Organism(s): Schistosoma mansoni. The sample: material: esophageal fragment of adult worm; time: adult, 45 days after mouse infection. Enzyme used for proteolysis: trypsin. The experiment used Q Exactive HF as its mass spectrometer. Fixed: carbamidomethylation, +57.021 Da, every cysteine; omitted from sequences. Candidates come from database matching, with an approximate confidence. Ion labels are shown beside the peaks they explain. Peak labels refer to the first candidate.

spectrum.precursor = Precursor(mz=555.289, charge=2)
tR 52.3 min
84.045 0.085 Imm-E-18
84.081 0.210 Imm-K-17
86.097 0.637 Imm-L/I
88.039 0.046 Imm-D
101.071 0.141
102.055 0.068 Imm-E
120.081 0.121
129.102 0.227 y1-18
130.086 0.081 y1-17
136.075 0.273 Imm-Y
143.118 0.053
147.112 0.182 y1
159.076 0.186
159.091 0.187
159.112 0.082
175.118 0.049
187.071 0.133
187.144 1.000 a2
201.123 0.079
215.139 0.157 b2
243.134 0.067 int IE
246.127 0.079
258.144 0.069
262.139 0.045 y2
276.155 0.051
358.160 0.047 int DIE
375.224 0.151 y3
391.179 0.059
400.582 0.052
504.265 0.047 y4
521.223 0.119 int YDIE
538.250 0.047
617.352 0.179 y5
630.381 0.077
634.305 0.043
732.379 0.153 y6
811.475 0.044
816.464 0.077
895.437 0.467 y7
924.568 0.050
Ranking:
  TLYDIELDK	0.99
Modified residues: none; Chemical formula: C50H80N10O18; Monoisotopic mass: 1108.5652 Da; Backbone bonds with an ion: 7 of 8; Taxon: Schistosoma mansoni; Precursor neutral mass: 1108.563 Da